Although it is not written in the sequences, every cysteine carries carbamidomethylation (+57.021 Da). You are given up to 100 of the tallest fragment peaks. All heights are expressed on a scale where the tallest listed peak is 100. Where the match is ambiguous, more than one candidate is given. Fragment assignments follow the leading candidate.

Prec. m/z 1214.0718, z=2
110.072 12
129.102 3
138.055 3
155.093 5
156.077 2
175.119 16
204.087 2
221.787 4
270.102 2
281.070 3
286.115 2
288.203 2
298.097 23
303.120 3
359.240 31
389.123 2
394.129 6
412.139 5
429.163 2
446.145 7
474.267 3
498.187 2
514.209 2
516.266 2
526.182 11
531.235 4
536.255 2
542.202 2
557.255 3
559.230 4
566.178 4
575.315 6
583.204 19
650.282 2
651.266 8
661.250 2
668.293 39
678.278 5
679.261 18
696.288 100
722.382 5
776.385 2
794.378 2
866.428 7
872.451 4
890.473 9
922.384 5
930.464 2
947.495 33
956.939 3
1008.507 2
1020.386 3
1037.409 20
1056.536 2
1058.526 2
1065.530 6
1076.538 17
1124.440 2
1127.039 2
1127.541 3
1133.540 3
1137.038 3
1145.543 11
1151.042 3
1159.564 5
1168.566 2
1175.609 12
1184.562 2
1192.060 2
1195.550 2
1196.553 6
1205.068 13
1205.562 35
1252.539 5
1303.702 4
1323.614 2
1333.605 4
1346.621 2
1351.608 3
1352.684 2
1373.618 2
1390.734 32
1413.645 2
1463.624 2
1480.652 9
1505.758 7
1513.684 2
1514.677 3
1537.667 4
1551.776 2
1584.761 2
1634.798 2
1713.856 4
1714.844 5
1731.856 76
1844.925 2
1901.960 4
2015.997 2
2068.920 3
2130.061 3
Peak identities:
mz,ion
110.072,H immonium
175.119,y1
270.102,a2
286.115,int(NNG)
288.203,y2
298.097,b2
359.240,y3
389.123,int(CNN)
394.129,b3-18
412.139,b3
429.163,int(PEDS)
446.145,int(CNNG)
474.267,y4
498.187,a4
526.182,b4
557.255,int(PEDSK)
566.178,b5-17
575.315,y5
583.204,b5
668.293,a6
678.278,b6-18
679.261,b6-17
696.288,b6
722.382,y6
866.428,y16^2
890.473,y8
922.384,b8
930.464,y9-17
947.495,y9
1008.507,y19^2
1020.386,b9-17
1037.409,b9
1058.526,y10-18
1065.530,y20^2
1076.538,y10
1124.440,b10
1137.038,y21-17^2
1145.543,y21^2
1175.609,y11
1205.068,precursor-18^2
1205.562,precursor-17^2
1252.539,b11
1303.702,y12
1323.614,a12
1333.605,b12-18
1351.608,b12
1390.734,y13
1463.624,b13-17
1480.652,b13
1505.758,y14
1537.667,b14
1634.798,y15
1713.856,y16-18
1731.856,y16
1844.925,y17
1901.960,y18
2015.997,y19
2068.920,b19
2130.061,y20
Rank 1: HCNNGIPEDSKVEGPAFTDAIR
Match confidence: secure
Elemental formula: C102H159N31O36S | Calculated mass: 2426.1285 Da | Precursor mass error: +0.2 ppm | Intensity explained: 85% | Cleavages seen: 20 of 21 | Protein match: Protein Niban 2 (NIBAN2, Q96TA1) | Organism: Homo sapiens | Residues whose order the peaks leave open: P15-A16

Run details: Material from Homo sapiens was analysed. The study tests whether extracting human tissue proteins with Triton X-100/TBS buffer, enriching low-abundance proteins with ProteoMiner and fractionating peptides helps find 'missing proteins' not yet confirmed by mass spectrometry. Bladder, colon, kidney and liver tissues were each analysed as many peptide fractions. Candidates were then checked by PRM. Conditions of this sample: material: bladder tissue; method: LC-MS/MS, Q Exactive HF. Proteolysis was carried out with trypsin. The experiment used HCD for fragmentation.